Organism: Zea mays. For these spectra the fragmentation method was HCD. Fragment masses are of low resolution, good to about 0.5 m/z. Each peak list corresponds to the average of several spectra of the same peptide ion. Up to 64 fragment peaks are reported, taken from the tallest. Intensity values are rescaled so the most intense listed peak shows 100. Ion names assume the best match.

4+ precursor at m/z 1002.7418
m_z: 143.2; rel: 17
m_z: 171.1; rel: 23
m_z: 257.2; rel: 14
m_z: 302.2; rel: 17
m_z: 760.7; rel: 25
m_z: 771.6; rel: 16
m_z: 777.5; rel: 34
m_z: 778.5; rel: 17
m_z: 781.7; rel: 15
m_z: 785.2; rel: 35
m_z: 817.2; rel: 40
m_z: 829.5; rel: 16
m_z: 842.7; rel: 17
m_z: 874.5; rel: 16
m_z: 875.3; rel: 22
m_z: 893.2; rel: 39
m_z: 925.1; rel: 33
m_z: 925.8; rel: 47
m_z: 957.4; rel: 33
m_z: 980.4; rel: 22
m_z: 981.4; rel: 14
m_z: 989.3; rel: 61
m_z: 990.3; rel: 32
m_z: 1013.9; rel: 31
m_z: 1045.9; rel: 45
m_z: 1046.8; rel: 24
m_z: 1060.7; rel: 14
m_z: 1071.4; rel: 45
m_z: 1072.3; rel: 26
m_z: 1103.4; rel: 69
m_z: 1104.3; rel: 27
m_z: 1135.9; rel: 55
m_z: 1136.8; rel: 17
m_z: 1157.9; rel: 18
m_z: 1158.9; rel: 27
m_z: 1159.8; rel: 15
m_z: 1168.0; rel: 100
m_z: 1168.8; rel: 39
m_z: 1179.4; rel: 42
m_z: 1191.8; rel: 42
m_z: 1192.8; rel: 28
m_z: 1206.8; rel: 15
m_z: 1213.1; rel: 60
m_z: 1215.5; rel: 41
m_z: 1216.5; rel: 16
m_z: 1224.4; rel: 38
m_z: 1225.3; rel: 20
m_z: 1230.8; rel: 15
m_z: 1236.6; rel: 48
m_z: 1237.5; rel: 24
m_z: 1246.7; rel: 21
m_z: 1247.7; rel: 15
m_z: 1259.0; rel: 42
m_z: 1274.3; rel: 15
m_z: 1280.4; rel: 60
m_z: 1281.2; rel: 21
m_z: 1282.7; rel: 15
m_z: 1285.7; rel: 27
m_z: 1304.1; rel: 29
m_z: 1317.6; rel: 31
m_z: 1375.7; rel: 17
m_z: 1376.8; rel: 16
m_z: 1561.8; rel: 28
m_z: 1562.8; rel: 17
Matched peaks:
ion	m/z
y19(2+)	1168.0
y18(2+)	1103.4
y16(2+)	989.3
y17(2+) or y26(3+)	1045.9
y13(2+)	817.2
y20(2+)	1224.4
b7	777.5
y15(2+)	925.1
y22(2+)	1317.6
b14	1561.8
y12(2+)	760.7
b2	171.1
b11	1246.7
b7 isotope	778.5
b3	302.2
a2	143.2
b12	1375.7
b14 isotope	1562.8
b12 isotope	1376.8
b8	874.5
b14(2+)	781.7
b11 isotope	1247.7
b10	1060.7
Candidate sequences:
  VAMATFRPEGWEGEIEDLQTDIFVM(+15.99)NVERPPMRK (confidence 55%)
  VAMATFRPEGWEGEIEDLQTDIFVMNVERPPM(+15.99)RK (confidence 40%)